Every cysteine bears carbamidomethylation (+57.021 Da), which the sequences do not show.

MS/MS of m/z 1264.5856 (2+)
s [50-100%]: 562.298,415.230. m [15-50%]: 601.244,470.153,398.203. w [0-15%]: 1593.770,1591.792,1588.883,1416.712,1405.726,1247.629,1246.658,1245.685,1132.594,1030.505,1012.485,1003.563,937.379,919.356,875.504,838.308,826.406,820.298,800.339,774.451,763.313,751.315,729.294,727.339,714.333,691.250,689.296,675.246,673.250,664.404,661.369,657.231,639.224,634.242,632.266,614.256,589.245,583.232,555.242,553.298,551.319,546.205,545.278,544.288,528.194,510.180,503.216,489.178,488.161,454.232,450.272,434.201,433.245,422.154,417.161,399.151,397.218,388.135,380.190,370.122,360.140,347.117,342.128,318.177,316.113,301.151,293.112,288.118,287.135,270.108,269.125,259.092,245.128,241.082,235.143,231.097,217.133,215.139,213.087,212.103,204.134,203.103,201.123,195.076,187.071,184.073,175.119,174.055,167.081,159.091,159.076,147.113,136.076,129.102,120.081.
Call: GETEEEYVWCIEQTLVFPNGK, probability 0.99
Modified residues: only the fixed ones | Elemental formula: C113H166N26O38S | Cleavages seen: 19 of 20 | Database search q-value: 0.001 | Source protein: Adenosylhomocysteinase (LOC118273496, A0A2H1VCY7) | Residues: 102-122 | Taxon: Spodoptera frugiperda | Stretches of unproven order: G1-E2
Annotated peaks: 120.081 (imm. F), 129.102 (y1-H2O), 136.076 (imm. Y), 147.113 (y1), 159.076 (a2), 159.091 (imm. W), 187.071 (b2), 203.103 (int(ET-CO)), 204.134 (y2), 212.103 (int(PN)), 213.087 (int(ET-H2O)), 215.139 (int(TL)), 217.133 (int(FP-CO)), 231.097 (int(ET)), 241.082 (int(EE-H2O)), 245.128 (int(FP)), 259.092 (int(EE)), 269.125 (int(PNG)), 270.108 (b3-H2O), 288.118 (b3), 293.112 (int(EY)), 301.151 (y3-NH3), 318.177 (y3), 342.128 (int(ETE-H2O)), 347.117 (int(WC)), 360.140 (int(ETE)), 370.122 (int(EEE-H2O)), 388.135 (int(EEE)), 397.218 (y4-H2O), 398.203 (y4-NH3), 399.151 (b4-H2O), 415.230 (y4), 417.161 (b4), 422.154 (int(EEY)), 528.194 (b5-H2O), 545.278 (y5-NH3), 546.205 (b5), 562.298 (y5), 589.245 (int(WCIE)), 657.231 (b6-H2O), 661.369 (y6), 675.246 (b6), 774.451 (y7), 820.298 (b7-H2O), 838.308 (b7), 875.504 (y8), 937.379 (b8), 1003.563 (y9), 1132.594 (y10), 1245.685 (y11), 1405.726 (y12), 1591.792 (y13)

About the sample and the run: The study's record names Spodoptera frugiperda and Trichoplusia ni. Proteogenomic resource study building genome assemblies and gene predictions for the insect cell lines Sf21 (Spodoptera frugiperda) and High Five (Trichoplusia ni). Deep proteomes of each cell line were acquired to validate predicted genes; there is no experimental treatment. The sample: strain: Sf21; material: cells; extract: tryptic peptides, high pH reversed-phase prefractionated; method: MaxQuant Andromeda peak list, HCD FTMS. The sample was digested using trypsin. Fragments with a clear isotope pattern were recalculated as singly charged ions.